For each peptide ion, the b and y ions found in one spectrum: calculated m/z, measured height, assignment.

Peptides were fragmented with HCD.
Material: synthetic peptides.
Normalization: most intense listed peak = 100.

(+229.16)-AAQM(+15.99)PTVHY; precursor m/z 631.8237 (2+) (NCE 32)
pico 182.081 intens. 5 = y1
pico 301.207 intens. 6 = b1
pico 319.140 intens. 100 = y2
pico 372.244 intens. 7 = b2
pico 418.208 intens. 8 = y3
pico 500.303 intens. 31 = b3
pico 541.287 intens. 22 = b8^2
pico 616.309 intens. 9 = y5
pico 647.338 intens. 45 = b4
pico 744.391 intens. 2 = b5
pico 845.439 intens. 30 = b6
pico 944.507 intens. 54 = b7

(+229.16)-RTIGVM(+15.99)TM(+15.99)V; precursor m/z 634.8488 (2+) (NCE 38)
pico 118.086 intens. 10 = y1
pico 265.122 intens. 61 = y2
pico 329.216 intens. 18 = b4^2
pico 366.169 intens. 24 = y3
pico 378.750 intens. 50 = b5^2
pico 386.271 intens. 26 = b1
pico 452.268 intens. 87 = b6^2
pico 487.319 intens. 11 = b2
pico 502.792 intens. 100 = b7^2
pico 576.309 intens. 30 = b8^2
pico 600.403 intens. 15 = b3
pico 657.424 intens. 27 = b4
pico 756.493 intens. 54 = b5
pico 903.528 intens. 20 = b6
pico 1004.576 intens. 11 = b7

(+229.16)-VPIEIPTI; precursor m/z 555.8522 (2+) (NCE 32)
pico 132.102 intens. 2 = y1
pico 233.150 intens. 17 = y2
pico 329.239 intens. 43 = b1
pico 330.202 intens. 65 = y3
pico 426.291 intens. 2 = b2
pico 443.286 intens. 1 = y4
pico 539.375 intens. 9 = b3
pico 668.418 intens. 100 = b4
pico 781.502 intens. 71 = b5
pico 979.603 intens. 2 = b7

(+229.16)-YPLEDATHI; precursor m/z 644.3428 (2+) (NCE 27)
pico 269.161 intens. 88 = y2
pico 370.208 intens. 15 = y3
pico 393.234 intens. 29 = b1
pico 441.246 intens. 22 = y4
pico 556.273 intens. 9 = y5
pico 578.795 intens. 100 = b8^2
pico 603.370 intens. 4 = b3
pico 685.315 intens. 1 = y6
pico 732.413 intens. 10 = b4
pico 847.440 intens. 31 = b5
pico 895.452 intens. 16 = y8
pico 918.477 intens. 20 = b6
pico 1019.525 intens. 82 = b7

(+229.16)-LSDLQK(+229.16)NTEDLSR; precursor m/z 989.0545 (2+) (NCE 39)
pico 175.119 intens. 49 = y1
pico 262.151 intens. 13 = y2
pico 343.254 intens. 33 = b1
pico 375.235 intens. 100 = y3
pico 430.286 intens. 11 = b2
pico 490.262 intens. 24 = y4
pico 545.313 intens. 83 = b3
pico 572.361 intens. 4 = b6^2
pico 619.305 intens. 8 = y5
pico 658.397 intens. 15 = b4
pico 716.901 intens. 22 = y10^2
pico 720.352 intens. 7 = y6
pico 744.427 intens. 7 = b9^2
pico 786.456 intens. 13 = b5
pico 801.941 intens. 26 = b10^2
pico 834.395 intens. 12 = y7
pico 858.483 intens. 3 = b11^2
pico 901.999 intens. 9 = b12^2
pico 1143.714 intens. 3 = b6
pico 1191.653 intens. 4 = y8
pico 1257.757 intens. 3 = b7
pico 1432.796 intens. 10 = y10
pico 1602.874 intens. 4 = b10

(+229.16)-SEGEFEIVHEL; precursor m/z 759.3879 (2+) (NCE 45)
pico 132.102 intens. 3 = y1
pico 317.202 intens. 17 = b1
pico 398.203 intens. 12 = y3
pico 446.245 intens. 23 = b2
pico 503.266 intens. 16 = b3
pico 632.309 intens. 100 = b4
pico 779.377 intens. 53 = b5
pico 908.420 intens. 97 = b6
pico 1021.504 intens. 13 = b7
pico 1120.572 intens. 1 = b8

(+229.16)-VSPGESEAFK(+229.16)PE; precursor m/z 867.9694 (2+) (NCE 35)
pico 245.113 intens. 10 = y2
pico 329.239 intens. 56 = b1
pico 416.271 intens. 55 = b2
pico 570.345 intens. 4 = b4
pico 602.371 intens. 17 = y3
pico 699.387 intens. 11 = b5
pico 703.854 intens. 2 = y11^2
pico 745.916 intens. 100 = b10^2
pico 749.440 intens. 18 = y4
pico 786.419 intens. 5 = b6
pico 794.443 intens. 5 = b11^2
pico 820.477 intens. 12 = y5
pico 915.462 intens. 17 = b7
pico 949.519 intens. 5 = y6
pico 986.499 intens. 19 = b8
pico 1036.551 intens. 14 = y7
pico 1133.568 intens. 20 = b9
pico 1165.594 intens. 4 = y8
pico 1222.615 intens. 6 = y9
pico 1319.668 intens. 30 = y10
pico 1406.700 intens. 25 = y11

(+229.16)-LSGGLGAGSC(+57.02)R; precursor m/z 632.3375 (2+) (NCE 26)
pico 175.119 intens. 37 = y1
pico 335.150 intens. 5 = y2
pico 343.254 intens. 80 = b1
pico 430.286 intens. 24 = b2
pico 479.203 intens. 5 = y4
pico 487.308 intens. 7 = b3
pico 544.329 intens. 10 = b4
pico 607.262 intens. 19 = y6
pico 657.413 intens. 36 = b5
pico 714.435 intens. 23 = b6
pico 720.346 intens. 5 = y7
pico 777.367 intens. 11 = y8
pico 785.472 intens. 30 = b7
pico 834.389 intens. 31 = y9
pico 842.493 intens. 20 = b8
pico 921.421 intens. 100 = y10
pico 929.525 intens. 26 = b9
pico 1089.556 intens. 19 = b10

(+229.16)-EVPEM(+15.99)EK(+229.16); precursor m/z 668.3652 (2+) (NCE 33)
pico 359.213 intens. 100 = b1
pico 376.276 intens. 30 = y1
pico 439.728 intens. 6 = y5^2
pico 458.281 intens. 98 = b2
pico 489.262 intens. 2 = y6^2
pico 505.318 intens. 8 = y2
pico 555.334 intens. 2 = b3
pico 652.354 intens. 4 = y3
pico 684.377 intens. 9 = b4
pico 781.396 intens. 1 = y4
pico 878.449 intens. 18 = y5
pico 960.455 intens. 2 = b6
pico 977.518 intens. 4 = y6